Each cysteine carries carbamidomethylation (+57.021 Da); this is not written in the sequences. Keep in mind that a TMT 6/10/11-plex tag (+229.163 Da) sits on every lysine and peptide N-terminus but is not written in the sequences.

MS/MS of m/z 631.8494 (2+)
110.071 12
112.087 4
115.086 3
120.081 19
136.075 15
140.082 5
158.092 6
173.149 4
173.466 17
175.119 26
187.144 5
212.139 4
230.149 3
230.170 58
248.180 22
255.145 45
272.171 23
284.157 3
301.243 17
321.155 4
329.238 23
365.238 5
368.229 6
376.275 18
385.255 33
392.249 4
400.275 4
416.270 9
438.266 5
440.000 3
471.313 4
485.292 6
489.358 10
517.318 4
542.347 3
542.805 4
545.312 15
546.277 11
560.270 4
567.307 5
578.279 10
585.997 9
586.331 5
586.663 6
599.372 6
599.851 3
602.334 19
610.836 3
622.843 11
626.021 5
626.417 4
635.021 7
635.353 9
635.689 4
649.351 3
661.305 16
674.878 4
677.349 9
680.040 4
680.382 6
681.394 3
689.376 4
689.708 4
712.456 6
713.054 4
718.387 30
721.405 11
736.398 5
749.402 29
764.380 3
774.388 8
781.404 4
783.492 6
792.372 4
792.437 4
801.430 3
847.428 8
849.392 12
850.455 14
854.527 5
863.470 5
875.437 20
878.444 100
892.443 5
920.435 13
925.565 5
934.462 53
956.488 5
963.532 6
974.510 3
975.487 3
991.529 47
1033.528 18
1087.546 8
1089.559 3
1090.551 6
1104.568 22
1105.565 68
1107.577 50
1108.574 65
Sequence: VSEGFELPR (prob. 99%)
Molecular formula: C54[13C]4H92N13[15N]O17
Matched intensity: 48%
Backbone bonds with an ion: 8 of 8
Taxon: Chaetomium thermophilum
Precursor neutral mass: 1261.684 Da
Interpreted peaks:
112.087  imm(R-NH3)
120.081  imm(F)
158.092  y1-NH3
175.119  y1
230.170  whole tag
255.145  y2-NH3
272.171  y2
301.243  a1
329.238  b1
368.229  y3-NH3
385.255  y3
416.270  b2
517.318  a3
545.312  b3
602.334  b4
622.843  p-H2O++
718.387  y6
721.405  a5
749.402  b5
847.428  y7
850.455  a6
878.444  b6
934.462  y8
963.532  a7
991.529  b7

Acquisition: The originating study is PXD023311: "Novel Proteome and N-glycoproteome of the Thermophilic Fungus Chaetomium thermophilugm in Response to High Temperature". Sample organism: Thermochaetoides thermophila. Experimental condition: strain: CGMCC 3.17990; material: mycelium; medium: CCM medium; time: 3 days growth; temperature: 30, 50 and 55 °C mixed in one TMT set; fraction: 15. Digestion: trypsin. Note that the data were acquired on Q Exactive Plus with HCD fragmentation.